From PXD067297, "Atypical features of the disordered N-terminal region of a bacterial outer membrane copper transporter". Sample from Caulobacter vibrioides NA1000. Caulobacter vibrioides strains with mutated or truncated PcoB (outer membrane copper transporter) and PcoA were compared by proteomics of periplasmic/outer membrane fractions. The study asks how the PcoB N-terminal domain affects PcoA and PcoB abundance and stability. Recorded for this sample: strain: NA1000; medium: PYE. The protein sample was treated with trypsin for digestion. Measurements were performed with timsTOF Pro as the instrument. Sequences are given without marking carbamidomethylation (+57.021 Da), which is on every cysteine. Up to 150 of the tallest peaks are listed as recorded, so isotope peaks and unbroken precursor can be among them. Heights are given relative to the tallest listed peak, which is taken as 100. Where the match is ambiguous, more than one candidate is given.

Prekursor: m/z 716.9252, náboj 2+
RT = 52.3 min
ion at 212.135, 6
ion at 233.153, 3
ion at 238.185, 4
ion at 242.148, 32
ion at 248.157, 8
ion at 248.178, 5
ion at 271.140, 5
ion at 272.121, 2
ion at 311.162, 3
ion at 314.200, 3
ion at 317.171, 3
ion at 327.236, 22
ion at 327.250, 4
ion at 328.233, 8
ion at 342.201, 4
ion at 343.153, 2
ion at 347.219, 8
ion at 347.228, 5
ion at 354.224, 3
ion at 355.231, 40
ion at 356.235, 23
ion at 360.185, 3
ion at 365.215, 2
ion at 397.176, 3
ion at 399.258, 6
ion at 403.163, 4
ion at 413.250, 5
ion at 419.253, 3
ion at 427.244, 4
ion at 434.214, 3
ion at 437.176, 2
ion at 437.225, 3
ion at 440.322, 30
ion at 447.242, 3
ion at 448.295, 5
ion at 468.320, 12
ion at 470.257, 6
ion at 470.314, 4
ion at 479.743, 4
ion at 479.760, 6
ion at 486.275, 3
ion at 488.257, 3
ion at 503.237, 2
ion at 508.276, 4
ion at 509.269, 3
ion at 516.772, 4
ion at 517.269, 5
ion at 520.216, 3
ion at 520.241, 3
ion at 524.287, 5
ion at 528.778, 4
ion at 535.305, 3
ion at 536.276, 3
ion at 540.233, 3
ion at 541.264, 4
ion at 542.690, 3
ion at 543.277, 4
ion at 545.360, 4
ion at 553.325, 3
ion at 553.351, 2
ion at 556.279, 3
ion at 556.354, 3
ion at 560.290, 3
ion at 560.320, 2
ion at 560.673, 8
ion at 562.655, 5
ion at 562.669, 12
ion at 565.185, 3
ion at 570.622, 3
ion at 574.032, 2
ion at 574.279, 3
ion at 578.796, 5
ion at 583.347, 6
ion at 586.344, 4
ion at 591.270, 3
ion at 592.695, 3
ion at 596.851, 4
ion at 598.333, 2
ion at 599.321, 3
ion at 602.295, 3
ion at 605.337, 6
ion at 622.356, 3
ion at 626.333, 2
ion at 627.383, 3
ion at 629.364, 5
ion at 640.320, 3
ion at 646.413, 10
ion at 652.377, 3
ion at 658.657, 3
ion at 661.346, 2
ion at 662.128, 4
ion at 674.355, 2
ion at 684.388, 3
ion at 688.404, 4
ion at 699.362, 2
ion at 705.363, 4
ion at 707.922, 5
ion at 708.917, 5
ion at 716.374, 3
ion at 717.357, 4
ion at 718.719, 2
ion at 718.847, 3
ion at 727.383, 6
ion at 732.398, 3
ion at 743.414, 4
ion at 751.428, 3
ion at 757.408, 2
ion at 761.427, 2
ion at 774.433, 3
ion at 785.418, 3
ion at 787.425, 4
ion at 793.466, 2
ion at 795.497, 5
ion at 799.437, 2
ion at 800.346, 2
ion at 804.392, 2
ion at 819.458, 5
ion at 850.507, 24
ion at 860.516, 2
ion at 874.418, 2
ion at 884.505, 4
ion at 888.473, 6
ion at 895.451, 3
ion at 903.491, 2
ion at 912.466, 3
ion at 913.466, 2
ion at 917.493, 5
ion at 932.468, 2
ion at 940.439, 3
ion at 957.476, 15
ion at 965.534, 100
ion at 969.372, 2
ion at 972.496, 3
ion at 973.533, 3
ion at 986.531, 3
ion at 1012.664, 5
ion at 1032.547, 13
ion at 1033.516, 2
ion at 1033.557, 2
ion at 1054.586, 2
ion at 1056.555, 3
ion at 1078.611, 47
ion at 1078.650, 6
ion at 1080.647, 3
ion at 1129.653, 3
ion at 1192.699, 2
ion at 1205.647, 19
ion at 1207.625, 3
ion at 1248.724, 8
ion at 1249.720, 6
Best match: IAGLIDGFTVVVTK
Confidence in the match: near certain, 99%
PTMs: none
Chemical formula: C67H113N15O19
Calculated mass: 1431.8337 Da
Explained intensity: 43%
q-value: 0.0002
Termini: one end was not made by the enzyme
Order not shown by the fragments: I1-A2, T13-K14
Marked peaks:
  248.16 y2
  347.23 y3
  545.36 y5
  646.41 y6
  793.47 y7
  850.51 y8
  965.53 y9
  1078.61 y10
  1248.72 y12
  242.15 b3
  355.23 b4
  468.32 b5
  583.35 b6
  787.43 b8
  888.47 b9
  622.36 b7-H2O
  327.24 a4
  440.32 a5
  707.92 precursor-H2O²⁺
  342.20 int(LID)
  399.26 int(TVVV)
  1249.72 y12 M+1